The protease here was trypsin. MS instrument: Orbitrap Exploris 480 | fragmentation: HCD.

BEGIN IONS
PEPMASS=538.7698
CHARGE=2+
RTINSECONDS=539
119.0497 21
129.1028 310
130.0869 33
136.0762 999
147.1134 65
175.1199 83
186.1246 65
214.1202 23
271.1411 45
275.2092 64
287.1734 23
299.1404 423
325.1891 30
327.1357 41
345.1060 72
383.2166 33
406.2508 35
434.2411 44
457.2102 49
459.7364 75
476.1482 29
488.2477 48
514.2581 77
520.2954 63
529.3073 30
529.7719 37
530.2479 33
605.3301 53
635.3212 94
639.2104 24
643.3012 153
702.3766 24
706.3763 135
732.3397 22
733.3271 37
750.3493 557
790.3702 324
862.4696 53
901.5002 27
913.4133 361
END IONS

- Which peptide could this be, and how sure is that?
  - TGKFEMAHR: near certain

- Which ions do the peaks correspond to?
  y6 790.37, y5 643.30, y1 175.12, y4 514.26, y7++ 459.74, y8++ 488.25, b4 434.24, p-H2O++ 529.77, y3 383.22, b3 287.17
Probably mixed in: YYDDNMKK [z=2] - y1 147.11, y2 275.21, b2 327.14, y3 406.25, y4 520.30, y5 635.32, y6 750.35, y7 913.41